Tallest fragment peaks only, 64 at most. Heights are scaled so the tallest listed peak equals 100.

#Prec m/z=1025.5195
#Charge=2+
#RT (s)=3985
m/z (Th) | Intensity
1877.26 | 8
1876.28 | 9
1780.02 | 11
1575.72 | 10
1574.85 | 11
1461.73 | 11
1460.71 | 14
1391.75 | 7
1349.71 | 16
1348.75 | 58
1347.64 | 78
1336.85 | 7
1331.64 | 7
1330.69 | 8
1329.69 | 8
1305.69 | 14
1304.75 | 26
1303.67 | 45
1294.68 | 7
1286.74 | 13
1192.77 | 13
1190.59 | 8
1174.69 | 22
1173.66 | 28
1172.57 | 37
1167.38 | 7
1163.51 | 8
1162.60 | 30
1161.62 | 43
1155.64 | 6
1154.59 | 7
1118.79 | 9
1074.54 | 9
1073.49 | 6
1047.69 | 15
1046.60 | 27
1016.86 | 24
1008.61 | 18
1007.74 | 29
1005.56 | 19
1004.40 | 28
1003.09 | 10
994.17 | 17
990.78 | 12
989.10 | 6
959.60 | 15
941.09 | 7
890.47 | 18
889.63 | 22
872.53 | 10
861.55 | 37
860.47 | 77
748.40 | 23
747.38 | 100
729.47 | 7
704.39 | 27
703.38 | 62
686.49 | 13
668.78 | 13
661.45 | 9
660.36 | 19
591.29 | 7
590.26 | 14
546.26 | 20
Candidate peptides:
#1 [Carbamidomethyl]-LTGFNIWDSVLSNEEIR: favoured, 70%
#2 something unlisted: outside chance, 30%
Measured neutral mass: 2049.024 Da
Explained peaks:
- 546.26: y_4
- 590.26: b_5
- 591.29: b_5 M+1
- 660.36: y_5
- 661.45: y_5 M+1
- 686.49: b_6-NH3
- 703.38: b_6
- 704.39: b_6 M+1
- 729.47: y_6-H2O
- 747.38: y_6
- 748.40: y_6 M+1
- 860.47: y_7
- 861.55: y_7 M+1
- 872.53: b_7-NH3
- 959.60: y_8
- 1004.40: b_8
- 1005.56: b_8 M+1
- 1016.86: parent-H2O^2
- 1046.60: y_9
- 1047.69: y_9 M+1
- 1073.49: b_9-H2O
- 1074.54: b_9-NH3
- 1161.62: y_10
- 1162.60: y_10 M+1
- 1172.57: b_10-H2O
- 1173.66: b_10-H2O M+1
- 1190.59: b_10
- 1286.74: b_11-NH3
- 1303.67: b_11
- 1304.75: b_11 M+1
- 1329.69: y_11-H2O
- 1347.64: y_11
- 1348.75: y_11 M+1
- 1460.71: y_12
- 1461.73: y_12 M+1
- 1574.85: y_13
- 1575.72: y_13 M+1

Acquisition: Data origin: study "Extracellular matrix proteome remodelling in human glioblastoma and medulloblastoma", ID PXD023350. organism=Homo sapiens. Enzymatic digestion was performed using trypsin. Which instrument and fragmentation? LTQ Orbitrap Velos and CID. Expect fragment mass errors of up to 0.5 m/z.